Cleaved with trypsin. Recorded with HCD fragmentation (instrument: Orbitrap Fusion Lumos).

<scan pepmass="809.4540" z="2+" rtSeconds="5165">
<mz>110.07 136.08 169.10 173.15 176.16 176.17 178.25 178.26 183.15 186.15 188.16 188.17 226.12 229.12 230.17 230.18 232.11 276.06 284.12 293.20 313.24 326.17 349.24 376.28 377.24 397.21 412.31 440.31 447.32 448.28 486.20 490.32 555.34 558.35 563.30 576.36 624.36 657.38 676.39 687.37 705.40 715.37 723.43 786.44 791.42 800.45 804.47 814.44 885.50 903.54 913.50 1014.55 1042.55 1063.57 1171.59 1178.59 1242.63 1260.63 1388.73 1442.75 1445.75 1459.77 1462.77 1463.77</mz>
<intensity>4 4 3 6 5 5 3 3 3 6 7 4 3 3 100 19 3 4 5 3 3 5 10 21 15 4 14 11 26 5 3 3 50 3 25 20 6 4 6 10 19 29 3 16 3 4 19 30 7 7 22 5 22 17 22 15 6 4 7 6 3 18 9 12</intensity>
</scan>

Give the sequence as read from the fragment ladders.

The precursor m/z of 809.4540 at charge 2+ translates to a neutral mass of 1616.893 Da.

y series (read from the C-terminus; start 19.018, water plus a proton):
y1 376.28: +357.26 = K(+229.16)
y2 447.32: +71.04 = A
y3 576.36: +129.04 = E
y4 705.40: +129.04 = E
y5 804.47: +99.07 = V
y6 903.54: +99.07 = V
y7 1063.57: +160.03 = C(+57.02)
y8 1178.59: +115.02 = D
What remains between the final y ion and the whole peptide (MH+)? 439.31 = a gap (could be L/I + P, after taking off the terminal +229.16, in either order)

The b-ion series, read from the N-terminus, with a start of 1.007 (one proton):
b2 440.31: +439.30 = a gap (could be L/I + P, after taking off the terminal +229.16, in either order)
b3 555.34: +115.03 = D
b4 715.37: +160.03 = C(+57.02)
b5 814.44: +99.07 = V
b6 913.50: +99.06 = V
b7 1042.55: +129.05 = E
b8 1171.59: +129.04 = E
b9 1242.63: +71.04 = A
The whole peptide (MH+ - H2O) lies 357.26 above the last b ion, matching K(+229.16)

Putting the steps together: {439.30}DC[Carbamidomethyl]VVEEAK[TMT6plex]. This is not a full sequence.

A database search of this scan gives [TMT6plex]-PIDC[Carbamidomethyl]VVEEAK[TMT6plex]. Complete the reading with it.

Gap 439.30 -> [TMT6plex]-PI (439.300)
Calculated mass 1616.885 Da; observed 1616.893 Da.

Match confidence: 99%
Ion assignments: [(229.12, "internal ID"), (230.17, "intact tag"), (276.06, "internal DC[Carbamidomethyl]"), (376.28, "y1"), (412.31, "a2"), (440.31, "b2"), (447.32, "y2"), (555.34, "b3"), (558.35, "y3-H2O"), (576.36, "y3"), (687.37, "a4"), (705.40, "y4"), (715.37, "b4"), (786.44, "a5"), (800.45, "p-H2O(2+)"), (804.47, "y5"), (814.44, "b5"), (885.50, "a6"), (903.54, "y6"), (913.50, "b6"), (1014.55, "a7"), (1042.55, "b7"), (1063.57, "y7"), (1171.59, "b8"), (1178.59, "y8"), (1242.63, "b9")]